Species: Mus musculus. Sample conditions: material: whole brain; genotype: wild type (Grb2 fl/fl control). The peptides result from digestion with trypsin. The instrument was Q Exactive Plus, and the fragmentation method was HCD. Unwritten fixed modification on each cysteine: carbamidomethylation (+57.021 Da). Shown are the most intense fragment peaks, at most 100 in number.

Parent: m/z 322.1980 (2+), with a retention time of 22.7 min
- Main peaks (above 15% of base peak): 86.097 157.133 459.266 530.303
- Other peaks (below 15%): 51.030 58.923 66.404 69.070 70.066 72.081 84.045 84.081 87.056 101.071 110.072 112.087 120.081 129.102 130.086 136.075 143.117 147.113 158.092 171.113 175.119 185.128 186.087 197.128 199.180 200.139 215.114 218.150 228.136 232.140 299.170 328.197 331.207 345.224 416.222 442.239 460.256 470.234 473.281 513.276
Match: IAGGAVR (0.75); alternatively something unlisted (0.25)
Precursor neutral mass: 642.381 Da
Explained peaks:
imm. V: 72.081
imm. L/I: 86.097
imm. R-NH3: 112.087
int. AV-CO: 143.117
a2+: 157.133
y1-NH3+: 158.092
int. AV: 171.113
y1+: 175.119
b2+: 185.128
int. AGG: 186.087
int. GAV: 228.136
b4+: 299.170
y3-NH3+: 328.197
y3+: 345.224
y5-NH3+: 442.239
y5+: 459.266
y6-NH3+: 513.276
y6+: 530.303